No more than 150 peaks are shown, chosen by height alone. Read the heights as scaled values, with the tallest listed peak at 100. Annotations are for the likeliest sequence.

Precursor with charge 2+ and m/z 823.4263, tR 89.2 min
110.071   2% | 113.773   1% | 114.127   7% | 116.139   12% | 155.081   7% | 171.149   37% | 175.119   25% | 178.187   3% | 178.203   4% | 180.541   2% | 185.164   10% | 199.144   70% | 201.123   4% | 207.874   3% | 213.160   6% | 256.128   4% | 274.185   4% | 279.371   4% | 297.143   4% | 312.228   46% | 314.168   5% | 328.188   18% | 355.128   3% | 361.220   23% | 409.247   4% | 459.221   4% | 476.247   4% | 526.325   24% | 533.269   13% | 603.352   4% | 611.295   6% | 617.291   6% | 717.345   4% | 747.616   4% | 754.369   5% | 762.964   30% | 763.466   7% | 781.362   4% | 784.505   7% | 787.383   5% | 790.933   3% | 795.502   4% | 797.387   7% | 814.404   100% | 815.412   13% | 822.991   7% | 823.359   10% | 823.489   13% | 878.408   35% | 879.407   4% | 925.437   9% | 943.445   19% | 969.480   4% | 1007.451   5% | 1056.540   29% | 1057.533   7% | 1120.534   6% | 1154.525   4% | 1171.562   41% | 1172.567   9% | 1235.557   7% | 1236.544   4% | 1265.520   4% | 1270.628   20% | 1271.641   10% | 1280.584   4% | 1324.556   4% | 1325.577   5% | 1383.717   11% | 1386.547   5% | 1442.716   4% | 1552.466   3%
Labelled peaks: 814.404: y8-CH4SO | 199.144: b2 | 312.228: b3 | 1171.562: y11-CH4SO | 171.149: a2 | 878.408: y8 | 1056.540: y10-CH4SO | 175.119: y1 | 526.325: b5 | 361.220: y3 | 1270.628: y12-CH4SO | 943.445: y9-CH4SO | 328.188: LVD internal | 815.412: y8-CH4SO isotope | 1383.717: y13-CH4SO | 1271.641: y12-CH4SO isotope | 1172.567: y11-CH4SO isotope | 1235.557: y11 | 1120.534: y10 | 1007.451: y9 | 256.128: PGT internal | 879.407: y8 isotope | 274.185: y2 | 781.362: y7 | 459.221: y4-NH3 | 476.247: y4
Likeliest peptide: [Dimethyl]-AVLVDLEPGTM[Oxidation]DSVR (0.90)
Theoretical neutral mass: 1644.8393 Da
Matched intensity: 68%
Backbone bonds with an ion: 11 of 14
Measured neutral mass: 1644.838 Da
Order taken from the database: A1-V2, G9-M11

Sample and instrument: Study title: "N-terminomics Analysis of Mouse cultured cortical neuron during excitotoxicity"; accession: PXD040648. The origin of the sample is Mus musculus. Experimental condition: strain: C57BL/6; material: primary cortical neurons (embryonic, 7 days in vitro); medium: neurobasal medium with B27; extract: N-terminal peptide enrichment (TAILS); fraction: fraction 1. Peptides were produced with trypsin as the protease. Mass spectrometer LTQ Orbitrap, fragmentation HCD.